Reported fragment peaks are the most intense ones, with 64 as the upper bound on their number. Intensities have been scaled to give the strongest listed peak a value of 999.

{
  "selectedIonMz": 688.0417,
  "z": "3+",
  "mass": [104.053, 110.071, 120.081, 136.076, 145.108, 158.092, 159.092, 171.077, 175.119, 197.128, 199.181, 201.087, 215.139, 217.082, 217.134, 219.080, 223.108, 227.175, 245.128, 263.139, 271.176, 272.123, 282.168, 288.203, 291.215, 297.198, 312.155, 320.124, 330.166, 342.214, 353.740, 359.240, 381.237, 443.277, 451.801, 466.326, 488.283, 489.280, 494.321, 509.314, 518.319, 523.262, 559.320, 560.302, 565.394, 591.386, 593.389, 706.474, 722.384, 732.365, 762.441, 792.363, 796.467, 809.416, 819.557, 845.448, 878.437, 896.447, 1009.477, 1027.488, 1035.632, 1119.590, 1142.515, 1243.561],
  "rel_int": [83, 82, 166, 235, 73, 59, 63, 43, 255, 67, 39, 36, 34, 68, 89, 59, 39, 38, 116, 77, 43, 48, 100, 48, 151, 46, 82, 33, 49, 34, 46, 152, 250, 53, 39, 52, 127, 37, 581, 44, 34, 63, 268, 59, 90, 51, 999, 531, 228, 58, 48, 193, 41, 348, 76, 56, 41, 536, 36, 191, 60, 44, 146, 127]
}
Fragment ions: 593.389 [b4]; 494.321 [b3]; 896.447 [y8]; 706.474 [b5]; 809.416 [y7]; 559.320 [y5]; 175.119 [y1]; 381.237 [b2]; 136.076 [imm(Y)]; 722.384 [y6]; 1027.488 [y9]; 359.240 [y3]; 1142.515 [y10]; 1243.561 [y11]; 488.283 [y4]; 282.168 [b1]; 565.394 [a4]; 104.053 [imm(M)]; 110.071 [imm(H)]; 312.155 [internal-LTD-H2O]; 819.557 [b6]; 145.108 [whole tag]; 217.082 [internal-TD]; 197.128 [internal-LT-H2O]; 1035.632 [b8]; 158.092 [y1-NH3]; 219.080 [internal-MS]; 466.326 [a3]; 330.166 [internal-LTD]; 272.123 [internal-AEA]; 288.203 [y2]; 353.740 [b5++]; 297.198 [b4++]; 509.314 [b8-H2O++]; 271.176 [y2-NH3]; 878.437 [y8-H2O]; 451.801 [b7-H2O++]; 199.181 [internal-IL-CO]; 227.175 [internal-IL]; 201.087 [internal-AE]; 1009.477 [y9-H2O]; 518.319 [b8++]; 342.214 [y3-NH3]; 215.139 [internal-LT]
Assignment: (itraq4)-HVLVILTDMSSYAEALR, probability 99%
Modifications: an iTRAQ 4-plex tag on the N-terminus
Formula: C89[13C]3H152N23[15N]O27S
Monoisotopic mass: 2061.1050 Da
Mass error: -0.9 ppm
Explained intensity: 82%
Backbone bonds with an ion: 16 of 16
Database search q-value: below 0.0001
Order not fixed by the main ion series: none

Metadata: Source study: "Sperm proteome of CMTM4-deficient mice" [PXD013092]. The sample was prepared from Mus musculus. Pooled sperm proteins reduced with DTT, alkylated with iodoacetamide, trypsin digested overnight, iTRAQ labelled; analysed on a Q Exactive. The sample: material: sperm; itraq mix: Cmtm4 knockout and wild type. enzyme=trypsin. Instrument: Q Exactive.